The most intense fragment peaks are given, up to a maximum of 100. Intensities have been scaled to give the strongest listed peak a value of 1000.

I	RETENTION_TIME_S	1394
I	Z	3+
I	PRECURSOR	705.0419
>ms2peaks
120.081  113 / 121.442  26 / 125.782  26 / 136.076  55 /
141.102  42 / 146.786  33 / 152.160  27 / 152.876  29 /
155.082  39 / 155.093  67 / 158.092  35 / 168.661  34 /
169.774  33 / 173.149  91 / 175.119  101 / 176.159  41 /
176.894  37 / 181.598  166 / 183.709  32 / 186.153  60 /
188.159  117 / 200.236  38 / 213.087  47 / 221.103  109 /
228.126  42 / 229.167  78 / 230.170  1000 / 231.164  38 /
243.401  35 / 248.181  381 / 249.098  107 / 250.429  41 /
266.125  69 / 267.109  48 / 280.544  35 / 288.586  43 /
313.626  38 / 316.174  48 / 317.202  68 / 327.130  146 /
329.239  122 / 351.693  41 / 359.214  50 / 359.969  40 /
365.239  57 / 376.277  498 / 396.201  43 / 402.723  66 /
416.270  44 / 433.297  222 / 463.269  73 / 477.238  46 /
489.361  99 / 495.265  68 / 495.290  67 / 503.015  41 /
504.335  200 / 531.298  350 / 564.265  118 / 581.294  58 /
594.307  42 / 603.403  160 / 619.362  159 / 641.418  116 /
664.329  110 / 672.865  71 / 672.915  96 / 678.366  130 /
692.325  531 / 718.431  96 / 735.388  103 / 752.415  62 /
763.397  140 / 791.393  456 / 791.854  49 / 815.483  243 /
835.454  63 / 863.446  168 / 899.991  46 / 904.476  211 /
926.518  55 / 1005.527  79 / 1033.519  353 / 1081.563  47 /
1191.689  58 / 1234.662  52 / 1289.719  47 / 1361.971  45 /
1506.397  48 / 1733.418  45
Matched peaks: intact tag 230.170, b4+ 692.325, y1+ 376.277, b5+ 791.393, b7+ 1033.519, y5+ 815.483, b6+ 904.476, y3+ 603.403, int(PDN) 327.130, a5+ 763.397, b3+ 564.265, a4+ 664.329, y2+ 489.361, y4+ 718.431, a7+ 1005.527, y6-H2O++ 463.269, b1+ 317.202, y6-NH3+ 926.518, b2+ 477.238
Best candidate: (tmt)-SC(cam)SQVLEHQPDNIK(tmt) [0.99]
Modified residues: a TMT 6/10/11-plex tag on the N-terminus, carbamidomethylation on C2 and a TMT 6/10/11-plex tag on K14
Elemental formula: C84[13C]8H151N23[15N]2O29S
Theoretical neutral mass: 2112.1039 Da
Backbone bonds with an ion: 12 of 13
Species: Rattus norvegicus
Precursor neutral mass: 2112.104 Da

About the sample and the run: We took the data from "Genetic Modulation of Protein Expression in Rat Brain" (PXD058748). Sample from Rattus norvegicus. Experimental condition: material: whole brain. Cleavage enzyme: trypsin. The peptide ions were fragmented by HCD; the mass spectrometer was Orbitrap Fusion.